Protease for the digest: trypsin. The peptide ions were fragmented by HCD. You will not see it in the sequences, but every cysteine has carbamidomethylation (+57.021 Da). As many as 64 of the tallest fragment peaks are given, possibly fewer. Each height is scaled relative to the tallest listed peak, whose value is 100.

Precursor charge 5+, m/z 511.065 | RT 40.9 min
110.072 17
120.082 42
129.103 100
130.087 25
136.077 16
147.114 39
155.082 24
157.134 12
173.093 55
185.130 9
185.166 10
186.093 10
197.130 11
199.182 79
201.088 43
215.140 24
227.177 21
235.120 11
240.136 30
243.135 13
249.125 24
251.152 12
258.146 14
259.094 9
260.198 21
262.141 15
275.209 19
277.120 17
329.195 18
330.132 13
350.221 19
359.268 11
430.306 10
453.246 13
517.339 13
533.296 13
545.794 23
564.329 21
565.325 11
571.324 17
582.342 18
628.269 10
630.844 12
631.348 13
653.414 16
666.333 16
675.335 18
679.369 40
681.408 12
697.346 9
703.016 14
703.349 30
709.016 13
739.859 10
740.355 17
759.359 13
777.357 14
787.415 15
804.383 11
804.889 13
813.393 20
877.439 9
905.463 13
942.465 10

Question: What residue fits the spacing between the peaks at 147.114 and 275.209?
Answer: Gap: 128.095 | Match: lysine (K) | Residue mass: 128.095

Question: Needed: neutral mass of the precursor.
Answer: The calculation (m/z − 1.00728) × 5 returns 2550.289 Da.

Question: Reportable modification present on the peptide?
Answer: Yes. To be listed: deamidation on Q10.

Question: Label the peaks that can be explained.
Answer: {"147.114": "y1", "275.209": "y2", "533.296": "y4", "905.463": "y7", "545.794": "y9++", "675.335": "y12++", "739.859": "y13++", "813.393": "y14++", "877.439": "y15++", "709.016": "y18+++", "227.177": "b2", "129.103": "y1-H2O", "130.087": "y1-NH3", "258.146": "y4-H2O++", "759.359": "y6-H2O", "666.333": "y12-H2O++", "804.383": "y14-H2O++", "199.182": "a2", "330.132": "internal-AEE", "120.082": "Imm-F", "740.355": "y13++ iso1", "804.889": "y14-H2O++ iso1"}

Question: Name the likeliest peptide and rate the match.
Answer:
1. LLAEEIEKFQ(+0.98)GSDGKKEDEEKK	0.99

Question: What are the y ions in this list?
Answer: y1, y2, y4, y7, y9, y12, y13, y14, y15 and y18.